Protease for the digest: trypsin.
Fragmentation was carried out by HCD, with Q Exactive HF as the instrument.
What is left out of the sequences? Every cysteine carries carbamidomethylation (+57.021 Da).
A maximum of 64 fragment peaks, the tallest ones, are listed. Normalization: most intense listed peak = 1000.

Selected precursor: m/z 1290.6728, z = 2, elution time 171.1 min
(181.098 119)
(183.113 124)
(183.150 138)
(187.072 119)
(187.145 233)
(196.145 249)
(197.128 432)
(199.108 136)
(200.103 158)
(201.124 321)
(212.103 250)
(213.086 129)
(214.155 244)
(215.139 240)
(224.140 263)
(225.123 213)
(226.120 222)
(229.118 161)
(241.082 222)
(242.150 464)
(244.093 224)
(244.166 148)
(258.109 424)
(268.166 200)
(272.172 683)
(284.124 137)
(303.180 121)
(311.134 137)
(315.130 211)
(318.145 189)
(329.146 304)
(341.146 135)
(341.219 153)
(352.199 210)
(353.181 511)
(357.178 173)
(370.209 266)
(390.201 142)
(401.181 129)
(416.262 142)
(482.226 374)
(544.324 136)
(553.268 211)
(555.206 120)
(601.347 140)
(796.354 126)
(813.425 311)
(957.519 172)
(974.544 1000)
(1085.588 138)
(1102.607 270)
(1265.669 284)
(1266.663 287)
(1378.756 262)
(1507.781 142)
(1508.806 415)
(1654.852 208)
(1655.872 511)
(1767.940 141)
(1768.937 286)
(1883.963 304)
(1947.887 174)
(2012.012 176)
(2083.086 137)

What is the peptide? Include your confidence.
QLQEAQDLFELYQPGYLQLQR
Reliability: 0.99

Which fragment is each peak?
a_2 (214.155); b_2-18 (224.140); b_2-17 (225.123); b_2 (242.150); y_2 (303.180); internal QEA-18 (311.134); internal AQD (315.130); internal PGY (318.145); internal QEA (329.146); b_3-18 (352.199); b_3-17 (353.181); internal QDL (357.178); b_3 (370.209); internal LFE (390.201); y_3 (416.262); b_4-17 (482.226); y_4 (544.324); b_5-17 (553.268); b_7-17 (796.354); y_8-17 (957.519); y_8 (974.544); y_9-17 (1085.588); y_9 (1102.607); y_10 (1265.669); y_10 13C (1266.663); y_11 (1378.756); y_12 (1507.781); y_13 (1654.852); y_14 (1767.940); y_14 13C (1768.937)

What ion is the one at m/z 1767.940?
mz=1767.940; ion=y_14; description=the last 14 residues (LFELYQPGYLQLQR), charge 1+

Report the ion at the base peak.
mz=974.544; ion=y_8; description=the last 8 residues (PGYLQLQR), charge 1+

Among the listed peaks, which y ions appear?
y2, y3, y4, y8, y9, y10, y11, y12, y13 and y14.